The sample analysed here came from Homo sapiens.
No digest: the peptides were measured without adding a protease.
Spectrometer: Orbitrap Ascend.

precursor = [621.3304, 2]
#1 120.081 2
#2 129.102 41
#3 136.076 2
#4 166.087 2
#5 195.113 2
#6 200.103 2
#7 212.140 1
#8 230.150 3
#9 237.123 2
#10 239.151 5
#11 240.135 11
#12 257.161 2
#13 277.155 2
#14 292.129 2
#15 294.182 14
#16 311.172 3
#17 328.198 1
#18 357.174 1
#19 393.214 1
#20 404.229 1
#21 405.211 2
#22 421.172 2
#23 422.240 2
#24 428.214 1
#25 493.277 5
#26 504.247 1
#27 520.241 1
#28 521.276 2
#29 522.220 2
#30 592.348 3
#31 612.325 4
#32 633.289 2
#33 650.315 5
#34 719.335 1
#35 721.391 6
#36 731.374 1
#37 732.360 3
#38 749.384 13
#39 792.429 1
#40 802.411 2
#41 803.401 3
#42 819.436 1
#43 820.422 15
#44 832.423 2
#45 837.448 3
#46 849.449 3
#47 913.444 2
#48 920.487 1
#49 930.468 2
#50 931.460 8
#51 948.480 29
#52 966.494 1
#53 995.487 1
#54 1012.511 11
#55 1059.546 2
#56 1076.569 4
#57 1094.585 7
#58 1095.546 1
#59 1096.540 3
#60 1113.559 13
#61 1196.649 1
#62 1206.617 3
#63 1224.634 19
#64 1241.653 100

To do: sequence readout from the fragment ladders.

Precursor m/z 621.3304 at 2+ works out to 1240.646 Da neutral mass.

y ladder, starting at 19.018 for water plus a proton, read from the C-terminus:
y1 166.087: +147.069 = F
y2 294.182: +128.095 = K
y3 422.240: +128.058 = Q
y4 493.277: +71.037 = A
y5 592.348: +99.071 = V
y6 721.391: +129.043 = E
y7 849.449: +128.058 = Q
y8 1012.511: +163.062 = Y
y9 1113.559: +101.048 = T
MH+ exceeds the last y ion by 128.09, corresponding to K

With a proton (1.007) as the starting point, the b ladder from the N-terminus reads:
b2 230.150: +229.143 = perhaps K + T (order unknown)
b3 393.214: +163.064 = Y
b4 521.276: +128.062 = Q
b5 650.315: +129.039 = E
b6 749.384: +99.069 = V
b7 820.422: +71.038 = A
b8 948.480: +128.058 = Q
b9 1076.569: +128.089 = K
From the last b ion up to MH+ less water: 147.07 = F

We match the spectrum to KTYQEVAQKF, calculated mass 1240.645 Da.

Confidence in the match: 99%
Peak annotations:
F immonium 120.081
Y immonium 136.076
y1 166.087
internal AQ 200.103
b2-H2O 212.140
b2 230.150
internal QK 257.161
y2-NH3 277.155
internal YQ 292.129
y2 294.182
internal AQK 328.198
internal QEV 357.174
b3 393.214
y3-H2O 404.229
y3-NH3 405.211
internal YQE 421.172
y3 422.240
internal QEVA 428.214
y4 493.277
b4-NH3 504.247
internal YQEV 520.241
b4 521.276
internal TYQE 522.220
y5 592.348
parent-H2O++ 612.325
b5-NH3 633.289
b5 650.315
y6 721.391
b6-H2O 731.374
b6-NH3 732.360
b6 749.384
a7 792.429
b7-H2O 802.411
b7-NH3 803.401
b7 820.422
y7-NH3 832.423
y7 849.449
a8 920.487
b8-H2O 930.468
b8-NH3 931.460
b8 948.480
y8-NH3 995.487
y8 1012.511
b9-NH3 1059.546
b9 1076.569
y9-H2O 1095.546
y9-NH3 1096.540
y9 1113.559
parent 1241.653